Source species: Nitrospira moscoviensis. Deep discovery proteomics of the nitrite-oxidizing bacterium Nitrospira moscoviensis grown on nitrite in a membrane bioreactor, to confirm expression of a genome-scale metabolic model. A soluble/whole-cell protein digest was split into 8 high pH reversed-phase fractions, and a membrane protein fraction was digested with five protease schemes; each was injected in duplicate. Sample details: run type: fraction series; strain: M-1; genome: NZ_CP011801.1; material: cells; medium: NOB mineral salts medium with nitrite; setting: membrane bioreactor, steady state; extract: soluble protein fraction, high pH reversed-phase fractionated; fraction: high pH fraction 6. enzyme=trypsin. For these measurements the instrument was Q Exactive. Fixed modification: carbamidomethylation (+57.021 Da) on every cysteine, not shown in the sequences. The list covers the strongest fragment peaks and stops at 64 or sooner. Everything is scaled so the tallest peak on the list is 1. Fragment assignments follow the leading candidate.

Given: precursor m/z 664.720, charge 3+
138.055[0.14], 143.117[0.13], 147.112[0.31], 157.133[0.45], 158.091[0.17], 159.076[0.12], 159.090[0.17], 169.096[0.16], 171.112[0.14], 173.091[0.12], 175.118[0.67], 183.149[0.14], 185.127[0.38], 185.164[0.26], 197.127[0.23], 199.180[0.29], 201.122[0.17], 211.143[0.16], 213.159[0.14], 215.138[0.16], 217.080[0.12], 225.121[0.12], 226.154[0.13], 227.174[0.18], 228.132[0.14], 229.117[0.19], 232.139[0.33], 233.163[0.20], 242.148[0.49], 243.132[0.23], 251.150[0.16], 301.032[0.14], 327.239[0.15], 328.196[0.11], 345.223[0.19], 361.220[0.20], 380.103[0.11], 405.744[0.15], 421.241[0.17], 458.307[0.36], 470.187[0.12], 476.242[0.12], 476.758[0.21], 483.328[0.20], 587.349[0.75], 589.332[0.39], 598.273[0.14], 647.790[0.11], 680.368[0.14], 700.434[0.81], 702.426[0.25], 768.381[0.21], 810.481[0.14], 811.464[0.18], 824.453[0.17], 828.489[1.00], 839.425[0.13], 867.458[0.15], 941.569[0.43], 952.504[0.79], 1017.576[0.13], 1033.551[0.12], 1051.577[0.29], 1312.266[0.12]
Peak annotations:
- int GL-CO, 143.12
- a2, 157.13
- y1-NH3, 158.09
- int GL, 171.11
- y1, 175.12
- b2, 185.13
- int VL-CO, 185.16
- int IL-CO, 199.18
- int VL, 213.16
- int IE-CO, 215.14
- int IE-H2O, 225.12
- int KP, 226.15
- int IL, 227.17
- int QV, 228.13
- y2, 232.14
- b5-H2O++, 233.16
- b3, 242.15
- int IE, 243.13
- y3-NH3, 328.20
- y3, 345.22
- y7-H2O++, 405.74
- y4, 458.31
- int PDEQ, 470.19
- b9++, 476.76
- b5, 483.33
- y5, 587.35
- y6, 700.43
- y7-H2O, 810.48
- y7-NH3, 811.46
- b8, 824.45
- y7, 828.49
- y8, 941.57
- b9, 952.50
- b10-H2O, 1033.55
- b10, 1051.58
Hits: {"LAGLKPDEQVLQIEILGR": 0.99}
Mods: none | Chemical formula: C89H154N24O27 | Calculated monoisotopic mass: 1991.1415 Da | Matched intensity: 69% | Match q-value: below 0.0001 | From protein: tRNA pseudouridine synthase D (truD, A0A0K2G7H7) | Residues whose order the peaks leave open: L1-A2, L4-K5, P6-E8